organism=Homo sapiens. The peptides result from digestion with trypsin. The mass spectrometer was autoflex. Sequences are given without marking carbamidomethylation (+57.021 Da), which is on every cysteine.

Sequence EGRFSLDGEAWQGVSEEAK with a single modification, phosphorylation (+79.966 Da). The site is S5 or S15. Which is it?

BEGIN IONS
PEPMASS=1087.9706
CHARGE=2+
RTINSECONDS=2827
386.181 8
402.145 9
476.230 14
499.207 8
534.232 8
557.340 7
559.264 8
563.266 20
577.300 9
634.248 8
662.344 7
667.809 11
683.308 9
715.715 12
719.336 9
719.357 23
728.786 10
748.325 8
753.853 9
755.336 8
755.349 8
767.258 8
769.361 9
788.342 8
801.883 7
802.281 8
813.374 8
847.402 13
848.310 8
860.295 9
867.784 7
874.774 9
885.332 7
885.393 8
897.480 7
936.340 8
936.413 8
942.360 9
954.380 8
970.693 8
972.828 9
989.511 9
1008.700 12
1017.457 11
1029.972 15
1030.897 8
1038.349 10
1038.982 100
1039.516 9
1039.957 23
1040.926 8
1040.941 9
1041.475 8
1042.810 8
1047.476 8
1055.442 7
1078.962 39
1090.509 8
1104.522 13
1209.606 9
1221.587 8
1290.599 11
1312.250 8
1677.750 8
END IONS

With the modification on S5 there is a fit to y5 at 563.266, y7 at 719.357 and y8 at 847.402; with it on S15 there is not. With the modification at S5, the peptide reads EGRFS[Phospho]LDGEAWQGVSEEAK.

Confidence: 99%
Fragment annotation: 476.23: y4; 563.27: y5; 662.34: y6; 719.36: y7; 847.40: y8; 1104.52: y10; 1290.60: y12; 885.33: b7; 942.36: b8; 728.79: b12 2+; 559.26: b5-H3PO4; 1038.98: p-H3PO4 2+; 1078.96: p-H2O 2+; 386.18: internal AWQ